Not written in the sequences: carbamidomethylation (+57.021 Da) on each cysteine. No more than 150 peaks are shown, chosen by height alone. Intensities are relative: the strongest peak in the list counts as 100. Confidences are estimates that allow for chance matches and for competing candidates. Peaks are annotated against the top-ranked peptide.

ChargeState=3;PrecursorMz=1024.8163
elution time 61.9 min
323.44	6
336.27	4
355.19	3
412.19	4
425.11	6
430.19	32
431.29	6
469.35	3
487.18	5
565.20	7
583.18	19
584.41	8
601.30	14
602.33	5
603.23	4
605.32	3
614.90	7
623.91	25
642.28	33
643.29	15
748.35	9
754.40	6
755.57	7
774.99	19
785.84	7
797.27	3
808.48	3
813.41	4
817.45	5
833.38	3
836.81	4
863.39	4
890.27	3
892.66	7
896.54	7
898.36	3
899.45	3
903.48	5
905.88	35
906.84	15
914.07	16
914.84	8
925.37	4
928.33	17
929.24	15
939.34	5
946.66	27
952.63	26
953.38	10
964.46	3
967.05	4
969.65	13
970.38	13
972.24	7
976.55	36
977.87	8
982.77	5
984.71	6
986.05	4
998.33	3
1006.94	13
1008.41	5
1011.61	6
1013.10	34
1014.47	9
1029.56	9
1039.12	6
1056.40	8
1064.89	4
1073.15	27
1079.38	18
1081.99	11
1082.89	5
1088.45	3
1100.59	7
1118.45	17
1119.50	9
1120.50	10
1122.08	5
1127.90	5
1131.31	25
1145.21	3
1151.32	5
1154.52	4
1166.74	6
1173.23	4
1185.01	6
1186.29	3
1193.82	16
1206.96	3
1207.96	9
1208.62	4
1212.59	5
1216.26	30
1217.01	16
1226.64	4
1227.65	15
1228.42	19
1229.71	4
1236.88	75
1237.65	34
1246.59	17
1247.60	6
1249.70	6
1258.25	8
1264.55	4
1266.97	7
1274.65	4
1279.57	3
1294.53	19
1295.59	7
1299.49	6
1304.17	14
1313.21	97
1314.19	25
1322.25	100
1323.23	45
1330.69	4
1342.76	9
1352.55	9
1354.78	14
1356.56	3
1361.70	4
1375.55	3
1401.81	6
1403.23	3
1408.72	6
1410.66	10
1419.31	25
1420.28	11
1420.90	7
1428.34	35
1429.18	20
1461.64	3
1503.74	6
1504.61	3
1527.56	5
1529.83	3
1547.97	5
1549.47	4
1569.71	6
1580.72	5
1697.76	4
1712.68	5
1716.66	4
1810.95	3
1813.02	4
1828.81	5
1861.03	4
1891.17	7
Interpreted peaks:
- 430.19: y4+
- 642.28: y6+
- 1118.45: y10+
- 1246.59: y11+
- 623.91: y11++
- 1361.70: y12+
- 896.54: y15++
- 1073.15: y18++
- 1236.88: y21++
- 1294.53: y22++
- 601.30: b5+
- 813.41: b7+
- 928.33: b8+
- 1056.40: b9+
- 1410.66: b12+
- 914.07: b15++
- 1216.26: b20++
- 1322.25: b22++
- 1428.34: b24++
- 952.63: b24+++
- 976.55: b25+++
- 412.19: y4-H2O+
- 1100.59: y10-H2O+
- 1227.65: y21-H2O++
- 1342.76: y23-H2O++
- 583.18: b5-H2O+
- 1081.99: b18-H2O++
- 1313.21: b22-H2O++
- 1419.31: b24-H2O++
- 431.29: y4+ 13C
- 602.33: b5+ 13C
- 643.29: y6+ 13C
- 1119.50: y10+ 13C
- 1247.60: y11+ 13C
Interpretation: EKIDDPDDKKPEDWDKPEHIPDPDAK
Certainty: 0.99
Other contenders: none
Molecular formula: C134H202N34O49
Error: -2.9 ppm
Explained intensity: 46%
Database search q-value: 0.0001

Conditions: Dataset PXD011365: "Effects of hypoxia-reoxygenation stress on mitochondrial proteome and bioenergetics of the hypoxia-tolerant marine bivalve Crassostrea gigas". The specimen is from Magallana gigas. The sample: material: gill mitochondria; extract: phosphoprotein-enriched mitochondrial proteins. The digestion used trypsin. Fragmentation by CID. Expect fragment mass errors of up to 0.5 m/z.